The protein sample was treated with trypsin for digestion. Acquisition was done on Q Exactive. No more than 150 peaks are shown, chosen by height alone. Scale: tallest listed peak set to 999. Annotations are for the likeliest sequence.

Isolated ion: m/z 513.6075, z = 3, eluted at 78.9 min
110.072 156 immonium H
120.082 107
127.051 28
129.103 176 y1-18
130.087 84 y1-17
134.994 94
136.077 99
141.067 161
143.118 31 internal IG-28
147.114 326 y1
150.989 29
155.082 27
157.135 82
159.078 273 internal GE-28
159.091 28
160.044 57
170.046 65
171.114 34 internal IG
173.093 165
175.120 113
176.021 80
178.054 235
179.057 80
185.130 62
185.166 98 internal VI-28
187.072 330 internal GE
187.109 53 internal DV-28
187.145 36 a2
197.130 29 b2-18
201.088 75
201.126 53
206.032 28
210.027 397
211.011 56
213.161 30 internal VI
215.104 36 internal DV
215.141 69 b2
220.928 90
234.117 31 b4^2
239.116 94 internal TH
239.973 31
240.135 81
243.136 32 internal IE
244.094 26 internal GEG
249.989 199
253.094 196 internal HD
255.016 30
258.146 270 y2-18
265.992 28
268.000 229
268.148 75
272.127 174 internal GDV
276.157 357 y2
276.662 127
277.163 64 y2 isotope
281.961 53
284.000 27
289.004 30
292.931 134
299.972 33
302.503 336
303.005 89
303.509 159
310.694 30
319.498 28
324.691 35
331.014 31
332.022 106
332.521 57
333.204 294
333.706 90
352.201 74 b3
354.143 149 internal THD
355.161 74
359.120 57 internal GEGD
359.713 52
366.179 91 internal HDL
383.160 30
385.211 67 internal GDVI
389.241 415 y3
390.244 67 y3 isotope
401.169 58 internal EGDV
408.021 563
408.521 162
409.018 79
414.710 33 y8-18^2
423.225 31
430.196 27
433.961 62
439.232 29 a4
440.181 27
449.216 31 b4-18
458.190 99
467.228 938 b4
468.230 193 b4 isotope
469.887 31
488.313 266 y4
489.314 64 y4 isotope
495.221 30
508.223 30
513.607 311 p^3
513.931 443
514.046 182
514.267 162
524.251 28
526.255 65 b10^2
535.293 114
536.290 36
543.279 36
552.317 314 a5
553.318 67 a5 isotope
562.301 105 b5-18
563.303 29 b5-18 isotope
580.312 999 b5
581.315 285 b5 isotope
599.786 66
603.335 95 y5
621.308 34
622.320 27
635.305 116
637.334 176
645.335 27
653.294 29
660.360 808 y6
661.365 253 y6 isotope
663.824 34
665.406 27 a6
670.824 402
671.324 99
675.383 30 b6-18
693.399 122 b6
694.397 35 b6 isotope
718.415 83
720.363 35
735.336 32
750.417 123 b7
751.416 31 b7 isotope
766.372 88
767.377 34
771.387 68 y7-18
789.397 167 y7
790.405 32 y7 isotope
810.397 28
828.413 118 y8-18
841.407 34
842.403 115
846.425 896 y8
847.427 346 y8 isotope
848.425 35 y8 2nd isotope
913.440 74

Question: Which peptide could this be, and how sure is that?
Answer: ITHDLIGEGDVIEK, 99%

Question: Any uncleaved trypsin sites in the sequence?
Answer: No missed cleavages.

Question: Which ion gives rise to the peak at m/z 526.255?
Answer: The signal at m/z 526.255 is annotated b10^2: the first 10 residues (ITHDLIGEGD), charge 2+.

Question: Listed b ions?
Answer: b2, b3, b4, b5, b6, b7 and b10.